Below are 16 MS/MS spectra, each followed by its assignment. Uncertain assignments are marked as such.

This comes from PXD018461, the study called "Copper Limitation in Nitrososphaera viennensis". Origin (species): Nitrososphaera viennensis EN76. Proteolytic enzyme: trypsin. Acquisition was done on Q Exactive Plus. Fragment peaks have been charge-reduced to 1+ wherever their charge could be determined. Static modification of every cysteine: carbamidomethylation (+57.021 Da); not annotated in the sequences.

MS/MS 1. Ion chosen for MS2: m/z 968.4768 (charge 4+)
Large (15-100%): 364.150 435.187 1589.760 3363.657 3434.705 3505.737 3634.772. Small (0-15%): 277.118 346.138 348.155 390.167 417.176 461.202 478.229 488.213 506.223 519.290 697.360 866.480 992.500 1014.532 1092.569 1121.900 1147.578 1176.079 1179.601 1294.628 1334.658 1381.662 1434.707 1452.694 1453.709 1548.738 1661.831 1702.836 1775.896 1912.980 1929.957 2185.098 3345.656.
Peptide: SFEAAPGTIRGDFGLGFTDNIIHASDSPESFIKESR selected as M+2
Certainty: 90%
Peak labels:
ion	m/z
y4	519.290
y7	866.480
y9	1092.569
y10	1179.601
y11	1294.628
y12	1381.662
y13	1452.694
y14	1589.760
y15	1702.836
y17	1929.957
y31	3363.657
y31^3+	1121.900
y32	3434.705
y33	3505.737
y34	3634.772
b3	364.150
b4	435.187
b5	506.223
y31-H2O	3345.656
b3-H2O	346.138
b4-H2O	417.176
b5-H2O	488.213
a5	478.229
internal FE	277.118
internal FEA	348.155
internal PESF	461.202
y13 isotope	1453.709

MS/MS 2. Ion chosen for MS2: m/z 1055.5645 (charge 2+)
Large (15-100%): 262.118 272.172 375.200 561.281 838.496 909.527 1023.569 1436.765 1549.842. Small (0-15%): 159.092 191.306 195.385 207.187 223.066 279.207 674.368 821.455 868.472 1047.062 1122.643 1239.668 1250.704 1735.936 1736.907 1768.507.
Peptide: [+43.0058]-FALWLGEQVNAPGKGQVPR
Certainty: 90%
Peak labels:
ion	m/z
y2	272.172
y8	838.496
y9	909.527
y10	1023.569
y11	1122.643
y12	1250.704
y14	1436.765
y15	1549.842
y16	1735.936
y16^2+	868.472
b2	262.118
b3	375.200
b4	561.281
b5	674.368
y8-NH3	821.455
parent-NH3^2+	1047.062
Imm-W	159.092

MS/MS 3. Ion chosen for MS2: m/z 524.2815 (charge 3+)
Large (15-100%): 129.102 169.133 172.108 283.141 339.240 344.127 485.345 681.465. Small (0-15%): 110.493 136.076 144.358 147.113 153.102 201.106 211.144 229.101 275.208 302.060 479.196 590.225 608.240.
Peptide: PMDYTPGQPVPLKK
Certainty: 99%
Peak labels:
ion	m/z
y1	147.113
y2	275.208
y4	485.345
y6	681.465
b2	229.101
b3	344.127
b5	608.240
y1-H2O	129.102
b5-H2O	590.225
a2	201.106
internal PL	211.144
internal PGQ	283.141
internal PLK	339.240
Imm-Y	136.076

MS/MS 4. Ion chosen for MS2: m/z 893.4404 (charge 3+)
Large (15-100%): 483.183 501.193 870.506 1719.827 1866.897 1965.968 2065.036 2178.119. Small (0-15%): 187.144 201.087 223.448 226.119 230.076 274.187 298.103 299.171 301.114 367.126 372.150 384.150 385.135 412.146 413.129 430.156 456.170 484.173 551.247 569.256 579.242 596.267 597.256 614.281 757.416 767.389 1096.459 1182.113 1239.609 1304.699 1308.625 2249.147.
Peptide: unidentified

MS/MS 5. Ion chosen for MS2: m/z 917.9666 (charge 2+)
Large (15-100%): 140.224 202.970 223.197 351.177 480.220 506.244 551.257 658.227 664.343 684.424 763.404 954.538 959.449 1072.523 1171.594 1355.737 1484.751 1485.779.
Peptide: [+43.0058]-GLHEALVIGSNMFTFR
Certainty: 35%
Peak labels:
ion	m/z
y8	959.449
y9	1072.523
y10	1171.594
y13	1484.751
b3	351.177
b4	480.220
b5	551.257
b6	664.343
b7	763.404

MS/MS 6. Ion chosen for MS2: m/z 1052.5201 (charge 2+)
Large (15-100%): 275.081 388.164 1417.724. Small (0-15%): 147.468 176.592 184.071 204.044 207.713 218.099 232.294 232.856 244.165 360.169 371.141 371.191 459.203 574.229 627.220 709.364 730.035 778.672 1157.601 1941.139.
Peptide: [+43.0058]-CAIADIPYGGGKGGIICNPK
Certainty: 40%
Peak labels:
ion	m/z
y2	244.165
y12	1157.601
y14	1417.724
y14^2+	709.364
b1	204.044
b2	275.081
b3	388.164
b4	459.203
b5	574.229
a3	360.169
internal AIAD	371.191

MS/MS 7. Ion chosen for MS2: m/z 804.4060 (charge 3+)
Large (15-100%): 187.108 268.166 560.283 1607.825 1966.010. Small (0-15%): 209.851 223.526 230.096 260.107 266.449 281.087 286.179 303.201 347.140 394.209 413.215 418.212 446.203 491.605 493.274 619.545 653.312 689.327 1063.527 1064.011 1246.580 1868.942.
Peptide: VSVCPPQAVKVDQSNLEFHEK
Certainty: 90%
Peak labels:
ion	m/z
y3	413.215
y4	560.283
y5	689.327
y10	1246.580
y16	1868.942
y17	1966.010
y18^2+	1063.527
b2	187.108
b3	286.179
b4	446.203
b3-H2O	268.166
a4	418.212
internal VC	260.107
internal SVC	347.140
internal PPQA	394.209
internal PPQAV	493.274

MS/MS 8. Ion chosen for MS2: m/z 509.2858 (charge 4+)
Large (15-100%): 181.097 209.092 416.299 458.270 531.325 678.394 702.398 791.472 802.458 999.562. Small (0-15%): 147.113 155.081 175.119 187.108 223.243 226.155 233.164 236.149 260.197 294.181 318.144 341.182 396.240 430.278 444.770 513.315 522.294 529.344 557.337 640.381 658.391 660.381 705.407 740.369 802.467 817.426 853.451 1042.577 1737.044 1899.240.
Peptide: RTSIVTFSVPKDPSMIVR selected as M+1
Certainty: 90%
Peak labels:
ion	m/z
y1	175.119
y6	702.398
y7	817.426
y9	1042.577
b4	458.270
b5	557.337
b6	658.391
b6-H2O	640.381
a4	430.278
a5	529.344

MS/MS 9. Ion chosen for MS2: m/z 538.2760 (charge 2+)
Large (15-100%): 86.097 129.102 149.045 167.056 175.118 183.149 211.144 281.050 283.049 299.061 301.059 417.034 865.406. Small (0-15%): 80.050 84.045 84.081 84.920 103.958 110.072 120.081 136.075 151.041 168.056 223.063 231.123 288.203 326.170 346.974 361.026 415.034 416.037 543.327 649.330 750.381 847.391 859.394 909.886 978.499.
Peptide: PIDTMTELR
Certainty: 99%
Peak labels:
ion	m/z
y1	175.118
y2	288.203
y5	649.330
y6	750.381
y7	865.406
y8	978.499
b2	211.144
b3	326.170
y7-H2O	847.391
a2	183.149
Imm-E-H2O	84.045
Imm-L/I	86.097

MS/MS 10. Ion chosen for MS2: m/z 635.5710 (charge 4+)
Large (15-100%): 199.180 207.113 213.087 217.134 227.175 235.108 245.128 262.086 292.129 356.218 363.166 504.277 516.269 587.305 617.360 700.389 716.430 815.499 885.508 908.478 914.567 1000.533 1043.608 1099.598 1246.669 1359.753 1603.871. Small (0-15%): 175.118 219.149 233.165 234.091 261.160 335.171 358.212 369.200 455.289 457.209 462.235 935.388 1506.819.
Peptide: AYGAVCTPDPFLFVDGKLAFHGR selected as M+1
Certainty: 99%
Peak labels:
ion	m/z
y1	175.118
y3	369.200
y4	516.269
y5	587.305
y6	700.389
y8	885.508
y9	1000.533
y10	1099.598
y11	1246.669
y12	1359.753
y13	1506.819
y14	1603.871
y16^2+	908.478
b2	235.108
b3	292.129
b4	363.166
b5	462.235
b9	935.388
a2	207.113
a4	335.171
internal PD	213.087
internal PF-CO	217.134
internal FL-CO	233.165
internal CT-CO	234.091
internal PF	245.128
internal FL	261.160
internal CT	262.086
internal PFL	358.212
internal PDPF	457.209

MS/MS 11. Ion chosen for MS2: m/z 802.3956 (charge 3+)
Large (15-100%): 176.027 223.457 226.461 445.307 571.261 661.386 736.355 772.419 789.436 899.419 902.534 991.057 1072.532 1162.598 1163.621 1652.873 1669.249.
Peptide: KSYDIEYGNATMELQTDAVKK selected as M+1
Certainty: 90%
Peak labels:
ion	m/z
y4	445.307
y6	661.386
y7	789.436
y8	902.534
y10	1162.598
b6	736.355
b7	899.419
b10^2+	571.261
y7-NH3	772.419

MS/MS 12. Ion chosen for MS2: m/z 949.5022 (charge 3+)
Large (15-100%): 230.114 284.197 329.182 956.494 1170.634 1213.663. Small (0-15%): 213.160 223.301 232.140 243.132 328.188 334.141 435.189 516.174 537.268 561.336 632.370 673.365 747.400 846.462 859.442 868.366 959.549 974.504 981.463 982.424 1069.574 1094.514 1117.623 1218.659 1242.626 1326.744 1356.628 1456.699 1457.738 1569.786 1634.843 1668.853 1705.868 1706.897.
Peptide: LAVIDCQVAGIAGDMLTSALVDAGASAKK selected as M+1
Certainty: 90%
Peak labels:
ion	m/z
y6	561.336
y7	632.370
y8	747.400
y9	846.462
y10	959.549
y12	1117.623
y13	1218.659
y17	1634.843
y18	1705.868
b3	284.197

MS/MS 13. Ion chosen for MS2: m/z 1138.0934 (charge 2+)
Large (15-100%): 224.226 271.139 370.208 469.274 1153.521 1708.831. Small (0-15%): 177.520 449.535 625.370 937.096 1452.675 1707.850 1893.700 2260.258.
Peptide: [+43.0058]-GGLVVVGVVGEIPHFYAFDEK
Certainty: 40%
Peak labels:
ion	m/z
y9	1153.521
y12	1452.675
y15	1707.850
b3	271.139
b4	370.208
b5	469.274
b7	625.370

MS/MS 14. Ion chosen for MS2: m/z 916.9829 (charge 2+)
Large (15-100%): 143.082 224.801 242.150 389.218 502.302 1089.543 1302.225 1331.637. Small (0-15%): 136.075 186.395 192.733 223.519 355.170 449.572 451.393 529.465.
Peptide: [+43.0058]-VVFLIEPTTHDFIMK
Certainty: 40%
Peak labels:
ion	m/z
y9	1089.543
b1	143.082
b2	242.150
b3	389.218
b4	502.302

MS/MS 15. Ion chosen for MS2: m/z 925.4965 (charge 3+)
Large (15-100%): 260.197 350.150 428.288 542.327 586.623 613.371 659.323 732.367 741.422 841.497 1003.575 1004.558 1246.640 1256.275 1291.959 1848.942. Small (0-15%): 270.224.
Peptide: NKEMGVNPNLTTLINEYVQANPAIK selected as M+3
Certainty: 85%
Peak labels:
ion	m/z
y2	260.197
y4	428.288
y5	542.327
y6	613.371
y7	741.422
y9	1003.575
y11	1246.640
b6	659.323

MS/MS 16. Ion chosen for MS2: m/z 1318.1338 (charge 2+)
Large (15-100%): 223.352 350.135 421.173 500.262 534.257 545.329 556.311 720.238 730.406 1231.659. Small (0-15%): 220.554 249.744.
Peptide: YADALMNNEFAYSGMLLGQKLEVG selected as M+1
Certainty: 90%
Peak labels:
ion	m/z
y5	545.329
y7	730.406
y12	1231.659
b3	350.135
b4	421.173
b5	534.257